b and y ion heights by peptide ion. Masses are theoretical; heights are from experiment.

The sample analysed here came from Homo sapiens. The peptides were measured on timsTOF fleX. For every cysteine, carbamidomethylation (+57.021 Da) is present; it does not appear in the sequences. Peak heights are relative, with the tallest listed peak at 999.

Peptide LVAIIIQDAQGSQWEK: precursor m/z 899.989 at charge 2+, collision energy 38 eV
{284.197, 945} b3
{397.281, 892} b4
{510.365, 999} b5
{590.293, 598} y4
{623.449, 321} b6
{734.347, 437} y6
{751.508, 856} b7
{862.405, 856} y7
{933.442, 544} y8
{937.572, 419} b9
{1065.630, 437} b10
{1176.528, 98} y10
{1289.612, 384} y11
{1337.742, 116} b13
{1402.696, 98} y12

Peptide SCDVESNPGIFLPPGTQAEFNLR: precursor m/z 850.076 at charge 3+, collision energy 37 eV
{462.165, 210} b4
{591.208, 146} b5
{615.317, 999} y11++
{671.859, 128} y12++
{678.240, 143} b6
{678.357, 297} y5
{792.283, 222} b7
{877.453, 518} y7
{878.973, 327} y16++
{935.994, 195} y17++
{946.357, 128} b9
{978.500, 293} y8
{1035.522, 259} y9
{1044.031, 289} y19++
{1059.441, 203} b10
{1132.575, 248} y10
{1206.510, 244} b11
{1229.627, 552} y11
{1319.594, 45} b12
{1489.780, 38} y13

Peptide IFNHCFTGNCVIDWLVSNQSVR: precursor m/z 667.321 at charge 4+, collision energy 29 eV
{361.219, 369} y3
{395.214, 615} y7++
{544.796, 290} y9++
{546.240, 438} b9++
{602.309, 197} y10++
{603.321, 517} y5
{626.255, 551} b10++
{675.790, 305} b11++
{690.353, 999} y6
{732.332, 664} b12++
{789.421, 541} y7
{789.845, 566} b13++
{882.885, 394} b14++
{902.505, 54} y8
{920.408, 221} b7

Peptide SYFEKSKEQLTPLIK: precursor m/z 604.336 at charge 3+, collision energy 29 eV
{235.670, 693} y4++
{251.103, 678} b2
{260.197, 306} y2
{373.281, 417} y3
{398.171, 50} b3
{470.334, 572} y4
{471.287, 326} y8++
{500.243, 783} b8++
{527.214, 211} b4
{535.334, 266} y9++
{564.272, 437} b9++
{571.381, 291} y5
{578.850, 607} y10++
{620.814, 447} b10++
{642.898, 517} y11++
{655.309, 422} b5
{671.338, 522} b11++
{684.465, 397} y6
{707.419, 427} y12++
{719.864, 387} b12++
{742.341, 266} b6
{776.406, 261} b13++
{780.953, 999} y13++
{812.524, 276} y7
{832.948, 261} b14++
{862.485, 472} y14++
{870.436, 377} b7
{941.567, 266} y8
{999.478, 256} b8
{1069.662, 186} y9
{1156.694, 221} y10